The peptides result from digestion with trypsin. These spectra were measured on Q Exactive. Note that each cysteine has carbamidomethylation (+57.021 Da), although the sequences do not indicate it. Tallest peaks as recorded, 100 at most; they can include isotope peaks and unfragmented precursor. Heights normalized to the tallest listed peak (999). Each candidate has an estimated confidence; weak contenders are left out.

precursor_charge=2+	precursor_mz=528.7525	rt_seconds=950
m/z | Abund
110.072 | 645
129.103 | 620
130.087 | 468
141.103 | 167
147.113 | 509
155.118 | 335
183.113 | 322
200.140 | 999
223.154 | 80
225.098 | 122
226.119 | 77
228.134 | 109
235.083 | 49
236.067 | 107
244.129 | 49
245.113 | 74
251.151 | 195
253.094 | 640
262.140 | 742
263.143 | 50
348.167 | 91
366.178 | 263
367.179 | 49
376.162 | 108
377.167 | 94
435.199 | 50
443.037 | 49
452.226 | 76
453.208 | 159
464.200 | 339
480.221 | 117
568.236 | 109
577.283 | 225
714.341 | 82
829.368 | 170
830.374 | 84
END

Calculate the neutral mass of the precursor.
The m/z less the proton mass (1.00728), all multiplied by 2, is 1055.490 Da.

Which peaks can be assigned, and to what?
200.140: a2, 262.140: y2, 110.072: Imm-H, 253.094: int DH, 129.103: y1-H2O, 147.113: y1, 130.087: y1-NH3, 464.200: y4, 366.178: int IDH, 577.283: y5, 251.151: int HL, 829.368: y7, 453.208: int DHLS, 225.098: int DH-CO, 480.221: b4, 228.134: b2, 830.374: y7 13C, 714.341: y6, 223.154: int HL-CO, 452.226: a4, 245.113: y2-NH3, 263.143: y2 13C, 244.129: y2-H2O, 367.179: int IDH 13C

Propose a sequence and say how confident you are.
NIDHLSDDK
Confidence: confident, 99%

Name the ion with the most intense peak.
Identity of m/z 200.140: a2 - the first 2 residues (NI), charge 1+, minus CO.

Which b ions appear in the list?
b2 and b4.

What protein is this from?
Troponin T, fast skeletal muscle (Tnnt3, Q9QZ47), residues 201 to 209.